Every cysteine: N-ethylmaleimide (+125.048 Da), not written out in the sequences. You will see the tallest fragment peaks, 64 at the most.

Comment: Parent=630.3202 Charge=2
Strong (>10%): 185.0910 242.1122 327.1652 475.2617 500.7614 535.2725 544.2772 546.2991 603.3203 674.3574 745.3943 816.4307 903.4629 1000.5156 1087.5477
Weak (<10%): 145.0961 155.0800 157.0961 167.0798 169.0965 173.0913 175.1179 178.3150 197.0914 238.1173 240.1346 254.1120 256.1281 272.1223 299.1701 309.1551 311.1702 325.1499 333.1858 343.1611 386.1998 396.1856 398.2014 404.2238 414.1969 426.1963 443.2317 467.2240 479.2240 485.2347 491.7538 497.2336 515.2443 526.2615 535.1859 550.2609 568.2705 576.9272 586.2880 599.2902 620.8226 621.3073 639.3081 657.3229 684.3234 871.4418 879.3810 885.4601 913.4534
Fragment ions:
mz,ion
175.12,y1
333.19,y3
404.22,y4
475.26,y5
546.30,y6
603.32,y7
674.36,y8
745.39,y9
816.43,y10
903.46,y11
1000.52,y12
500.76,y12^2
1087.55,y13
544.28,y13^2
173.09,b2
515.24,b6
586.29,b7
657.32,b8
885.46,y11-H2O
443.23,y11-H2O^2
491.75,y12-H2O^2
535.27,y13-H2O^2
155.08,b2-H2O
242.11,b3-H2O
426.20,b5-H2O
497.23,b6-H2O
568.27,b7-H2O
639.31,b8-H2O
145.10,a2
157.10,int. SP-CO
167.08,int. SP-H2O
185.09,int. SP
238.12,int. PSA-H2O
254.11,int. SPS-H2O
256.13,int. PSA
272.12,int. SPS
327.17,int. PSAA
343.16,int. SPSA
398.20,int. PSAAA
Assignment: ATSPSAAAGAAASAR, very high
Mods: none | Molecular formula: C50H86N18O20 | Monoisotopic mass: 1258.6266 Da | Error: -0.6 ppm | Cleavages seen: 12 of 14 | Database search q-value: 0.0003

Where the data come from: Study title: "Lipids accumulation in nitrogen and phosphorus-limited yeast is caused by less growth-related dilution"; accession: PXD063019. Species listed for the study: Yarrowia lipolytica and Rhodotorula toruloides. Sample details: strain: IFO0880; material: cells; method: label-free data-dependent acquisition, Orbitrap Fusion Lumos. Digestion protease: trypsin. The technique used to fragment the peptides was HCD.